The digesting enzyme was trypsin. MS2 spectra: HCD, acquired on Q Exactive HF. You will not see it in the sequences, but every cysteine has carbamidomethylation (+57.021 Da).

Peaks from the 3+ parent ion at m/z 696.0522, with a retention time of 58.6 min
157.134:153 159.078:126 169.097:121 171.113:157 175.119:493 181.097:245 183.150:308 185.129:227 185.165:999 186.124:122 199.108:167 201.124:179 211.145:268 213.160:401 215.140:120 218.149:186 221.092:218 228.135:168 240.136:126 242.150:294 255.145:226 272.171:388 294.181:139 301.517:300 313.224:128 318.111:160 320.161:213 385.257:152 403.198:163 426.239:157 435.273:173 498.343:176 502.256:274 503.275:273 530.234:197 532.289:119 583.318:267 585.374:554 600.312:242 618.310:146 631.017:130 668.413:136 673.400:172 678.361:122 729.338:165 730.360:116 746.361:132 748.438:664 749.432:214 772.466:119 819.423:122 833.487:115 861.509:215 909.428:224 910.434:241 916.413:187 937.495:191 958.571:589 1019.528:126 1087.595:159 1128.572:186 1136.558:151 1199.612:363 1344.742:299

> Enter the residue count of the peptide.
Number of residues: 19.

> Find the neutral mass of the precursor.
The expression (m/z − 1.00728) × 3 evaluates to 2085.135 Da.

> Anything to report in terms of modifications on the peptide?
No, none.

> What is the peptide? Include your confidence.
IVTGAYHGTVEPLYSLIPR (0.99)

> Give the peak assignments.
y1 175.119
y2 272.171
y3 385.257
y4 498.343
y5 585.374
y6 748.438
y7 861.509
y8 958.571
y12 1344.742
y17²⁺ 937.495
b2 213.160
b11 1128.572
y2-NH3 255.145
a2 185.165

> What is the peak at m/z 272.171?
That's y2 at m/z 272.171, in other words the last 2 residues (PR), charge 1+.

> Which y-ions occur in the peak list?
y1, y2, y3, y4, y5, y6, y7, y8, y12 and y17.